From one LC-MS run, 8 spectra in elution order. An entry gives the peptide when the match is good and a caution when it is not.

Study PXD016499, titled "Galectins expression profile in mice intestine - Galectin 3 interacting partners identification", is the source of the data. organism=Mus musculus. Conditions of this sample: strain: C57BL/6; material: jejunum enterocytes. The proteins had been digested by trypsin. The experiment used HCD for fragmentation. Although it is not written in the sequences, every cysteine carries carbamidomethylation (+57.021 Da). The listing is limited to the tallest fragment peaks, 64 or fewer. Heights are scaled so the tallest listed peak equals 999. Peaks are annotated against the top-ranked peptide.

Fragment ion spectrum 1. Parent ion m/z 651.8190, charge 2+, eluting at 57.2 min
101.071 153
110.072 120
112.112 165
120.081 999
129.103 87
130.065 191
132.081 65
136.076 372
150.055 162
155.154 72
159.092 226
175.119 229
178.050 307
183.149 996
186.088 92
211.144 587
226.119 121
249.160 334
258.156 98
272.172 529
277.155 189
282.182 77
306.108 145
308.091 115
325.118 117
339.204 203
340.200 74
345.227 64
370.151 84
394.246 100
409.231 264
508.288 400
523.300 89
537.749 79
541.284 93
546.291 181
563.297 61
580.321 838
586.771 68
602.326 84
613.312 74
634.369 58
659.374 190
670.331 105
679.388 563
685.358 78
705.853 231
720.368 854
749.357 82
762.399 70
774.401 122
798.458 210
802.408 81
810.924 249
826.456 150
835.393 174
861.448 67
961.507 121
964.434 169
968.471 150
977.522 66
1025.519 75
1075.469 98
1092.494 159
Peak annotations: 175.119 is y1, 345.227 is y3, 508.288 is y4, 720.368 is y6, 835.393 is y7, 964.434 is y8, 1092.494 is y9, 211.144 is b2, 339.204 is b3, 1075.469 is y9-NH3, 537.749 is y9-H2O(2+), 112.112 is a1, 183.149 is a2, 101.071 is immonium Q, 136.076 is immonium Y
Possible peptides:
#1 (+26)-LAQEDPDYGLR [85%]
Bond coverage: 7 of 10

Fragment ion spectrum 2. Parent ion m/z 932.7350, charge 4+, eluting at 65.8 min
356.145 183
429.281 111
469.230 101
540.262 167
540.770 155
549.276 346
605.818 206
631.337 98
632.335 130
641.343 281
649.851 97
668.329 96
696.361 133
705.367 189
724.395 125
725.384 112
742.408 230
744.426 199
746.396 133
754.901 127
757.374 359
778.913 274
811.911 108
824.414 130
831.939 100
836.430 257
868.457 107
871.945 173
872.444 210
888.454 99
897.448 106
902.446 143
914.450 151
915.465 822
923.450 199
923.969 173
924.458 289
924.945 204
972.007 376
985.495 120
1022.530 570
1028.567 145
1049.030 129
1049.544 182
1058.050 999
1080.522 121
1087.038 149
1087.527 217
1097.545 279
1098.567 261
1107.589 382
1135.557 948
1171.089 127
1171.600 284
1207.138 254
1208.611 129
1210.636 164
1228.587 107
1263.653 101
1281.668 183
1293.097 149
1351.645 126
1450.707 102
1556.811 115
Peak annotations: nothing assigned
Possible peptides: unidentified

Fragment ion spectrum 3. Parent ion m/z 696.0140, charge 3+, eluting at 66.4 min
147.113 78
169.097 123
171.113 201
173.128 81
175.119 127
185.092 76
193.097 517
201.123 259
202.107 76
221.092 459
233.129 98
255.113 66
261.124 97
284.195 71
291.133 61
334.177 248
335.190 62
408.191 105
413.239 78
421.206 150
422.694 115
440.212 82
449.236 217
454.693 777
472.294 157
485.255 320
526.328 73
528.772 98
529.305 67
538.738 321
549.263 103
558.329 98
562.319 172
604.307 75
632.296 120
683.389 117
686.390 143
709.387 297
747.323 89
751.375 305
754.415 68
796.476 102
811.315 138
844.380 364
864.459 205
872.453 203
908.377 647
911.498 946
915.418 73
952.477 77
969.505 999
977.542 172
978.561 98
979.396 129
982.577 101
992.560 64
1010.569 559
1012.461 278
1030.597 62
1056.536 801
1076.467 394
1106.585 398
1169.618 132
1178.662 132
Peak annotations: 175.119 is y1, 549.263 is y5, 908.377 is y8, 454.693 is y8(2+), 1076.467 is y10, 538.738 is y10(2+), 472.294 is b4, 683.389 is b7, 796.476 is b8, 911.498 is b9, 1010.569 is b10, 1178.662 is b12, 632.296 is y6-CH4SO, 747.323 is y7-CH4SO, 844.380 is y8-CH4SO, 422.694 is y8-CH4SO(2+), 915.418 is y9-CH4SO, 992.560 is b10-H2O, 982.577 is a10
Possible peptides:
#1 (+26)-KGFIGPGIDVPAPDM(ox)STGER [25%]

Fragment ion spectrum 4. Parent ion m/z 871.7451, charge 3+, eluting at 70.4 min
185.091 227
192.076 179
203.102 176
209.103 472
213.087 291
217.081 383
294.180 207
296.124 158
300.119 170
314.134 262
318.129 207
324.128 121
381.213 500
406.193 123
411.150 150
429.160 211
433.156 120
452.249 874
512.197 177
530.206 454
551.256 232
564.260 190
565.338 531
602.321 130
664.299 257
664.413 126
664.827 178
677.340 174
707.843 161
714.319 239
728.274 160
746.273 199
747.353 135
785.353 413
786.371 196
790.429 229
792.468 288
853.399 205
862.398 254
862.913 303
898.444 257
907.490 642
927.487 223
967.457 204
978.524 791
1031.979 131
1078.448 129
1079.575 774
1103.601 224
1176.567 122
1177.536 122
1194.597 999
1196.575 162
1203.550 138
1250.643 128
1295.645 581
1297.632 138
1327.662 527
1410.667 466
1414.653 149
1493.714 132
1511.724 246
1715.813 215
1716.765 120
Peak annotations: 406.193 is y4, 564.260 is y6, 677.340 is y7, 790.429 is y8, 927.487 is y9, 1327.662 is y13, 1414.653 is y14, 707.843 is y14(2+), 1715.813 is y16, 1031.979 is y19(2+), 209.103 is b2, 324.128 is b3, 551.256 is b6, 714.319 is b7, 785.353 is b8, 898.444 is b9, 1176.567 is b23(2+), 300.119 is internal SPD
Possible peptides:
#1 AHDGGIYAIS(fo)WSPDSTHLLSASGDK [50%]
#2 AHDGGIYAISWS(fo)PDSTHLLSASGDK [30%]
Positional isomers that this scan does not fully resolve.

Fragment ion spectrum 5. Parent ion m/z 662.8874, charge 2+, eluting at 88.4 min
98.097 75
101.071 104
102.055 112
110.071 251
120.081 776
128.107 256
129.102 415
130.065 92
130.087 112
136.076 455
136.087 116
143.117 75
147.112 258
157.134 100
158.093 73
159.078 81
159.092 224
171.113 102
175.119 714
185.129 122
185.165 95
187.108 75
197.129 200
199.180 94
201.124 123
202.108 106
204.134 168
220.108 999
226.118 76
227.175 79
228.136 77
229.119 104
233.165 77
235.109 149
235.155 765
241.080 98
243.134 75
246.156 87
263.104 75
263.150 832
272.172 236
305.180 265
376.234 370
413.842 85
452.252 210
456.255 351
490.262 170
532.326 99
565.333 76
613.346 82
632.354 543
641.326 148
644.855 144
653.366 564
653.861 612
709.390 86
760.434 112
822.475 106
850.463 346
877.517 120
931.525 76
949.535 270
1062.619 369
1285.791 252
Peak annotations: 147.112 is y1, 204.134 is y2, 305.180 is y3, 452.252 is y4, 565.333 is y5, 850.463 is y8, 949.535 is y9, 1062.619 is y10, 263.150 is b2, 376.234 is b3, 532.326 is b5, 760.434 is b7, 129.102 is y1-H2O, 130.087 is y1-NH3, 187.108 is y2-NH3, 931.525 is y9-H2O, 98.097 is a1, 235.155 is a2, 110.071 is immonium H, 120.081 is immonium F
Possible peptides:
#1 (+26)-VHLVGIDIFTGK [85%]
Bond coverage: 9 of 11

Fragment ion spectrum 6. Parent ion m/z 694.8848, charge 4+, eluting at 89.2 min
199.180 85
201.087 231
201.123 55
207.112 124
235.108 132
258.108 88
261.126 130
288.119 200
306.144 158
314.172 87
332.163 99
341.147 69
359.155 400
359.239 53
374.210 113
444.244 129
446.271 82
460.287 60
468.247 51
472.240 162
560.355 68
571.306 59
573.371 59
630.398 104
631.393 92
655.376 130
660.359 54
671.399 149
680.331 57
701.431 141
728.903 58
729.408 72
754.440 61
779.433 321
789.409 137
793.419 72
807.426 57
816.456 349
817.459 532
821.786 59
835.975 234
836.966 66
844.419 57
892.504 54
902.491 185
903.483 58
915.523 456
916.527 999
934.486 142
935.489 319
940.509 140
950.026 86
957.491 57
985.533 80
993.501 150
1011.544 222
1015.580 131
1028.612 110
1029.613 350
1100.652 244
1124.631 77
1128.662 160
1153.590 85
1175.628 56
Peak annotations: 460.287 is y4, 573.371 is y5, 671.399 is y11(2+), 728.903 is y12(2+), 779.433 is y13(2+), 835.975 is y14(2+), 892.504 is y15(2+), 950.026 is y16(2+), 985.533 is y17(2+), 1175.628 is y20(2+), 821.786 is y21(3+), 902.491 is y23(3+), 201.087 is b2, 314.172 is b3, 807.426 is b7, 993.501 is b9, 729.408 is y12(2+) 13C
Possible peptides:
#1 AEIINH(ox)LADLLTDQREEILLANKK [70%]

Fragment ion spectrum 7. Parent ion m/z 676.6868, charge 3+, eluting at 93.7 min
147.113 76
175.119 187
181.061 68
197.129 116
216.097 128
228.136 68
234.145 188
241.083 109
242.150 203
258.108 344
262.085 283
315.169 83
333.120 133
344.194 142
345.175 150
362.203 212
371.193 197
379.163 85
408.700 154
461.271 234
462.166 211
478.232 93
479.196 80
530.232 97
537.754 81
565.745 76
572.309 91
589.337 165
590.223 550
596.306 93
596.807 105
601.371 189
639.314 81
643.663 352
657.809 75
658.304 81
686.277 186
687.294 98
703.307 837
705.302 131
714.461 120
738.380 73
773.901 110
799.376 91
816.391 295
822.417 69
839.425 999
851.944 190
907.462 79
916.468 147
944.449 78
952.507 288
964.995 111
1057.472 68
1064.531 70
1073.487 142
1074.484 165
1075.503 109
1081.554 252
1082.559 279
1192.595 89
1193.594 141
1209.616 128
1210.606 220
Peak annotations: 175.119 is y1, 601.371 is y5, 714.461 is y6, 738.380 is y14(2+), 773.901 is y15(2+), 851.944 is y17(2+), 916.468 is y18(2+), 964.995 is y19(2+), 643.663 is y19(3+), 197.129 is b2, 907.462 is y18-H2O(2+)
Possible peptides:
#1 VPEGVAGAPNEAALLALIER with a calcium ion in place of two protons (+37.947 Da) (unlocalised) [40%]

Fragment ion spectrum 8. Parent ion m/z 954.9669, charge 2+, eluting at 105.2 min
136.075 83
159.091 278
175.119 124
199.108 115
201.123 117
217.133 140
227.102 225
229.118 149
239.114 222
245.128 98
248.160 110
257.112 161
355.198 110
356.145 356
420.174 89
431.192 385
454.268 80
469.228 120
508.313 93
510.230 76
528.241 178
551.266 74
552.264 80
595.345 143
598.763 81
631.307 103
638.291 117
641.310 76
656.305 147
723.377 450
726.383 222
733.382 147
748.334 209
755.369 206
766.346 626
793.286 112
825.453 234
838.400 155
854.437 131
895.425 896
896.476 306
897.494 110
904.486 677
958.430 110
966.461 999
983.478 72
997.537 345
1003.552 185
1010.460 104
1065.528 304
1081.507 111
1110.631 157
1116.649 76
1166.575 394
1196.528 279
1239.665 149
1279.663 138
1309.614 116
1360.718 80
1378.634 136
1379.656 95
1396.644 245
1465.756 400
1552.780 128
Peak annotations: 175.119 is y1, 904.486 is y8, 1003.552 is y9, 1116.649 is y10, 1360.718 is y12, 257.112 is b2, 420.174 is b3, 793.286 is b6, 229.118 is a2, 136.075 is immonium Y
Possible peptides:
#1 (ac)-DVYEDELVPVFETVGR [35%]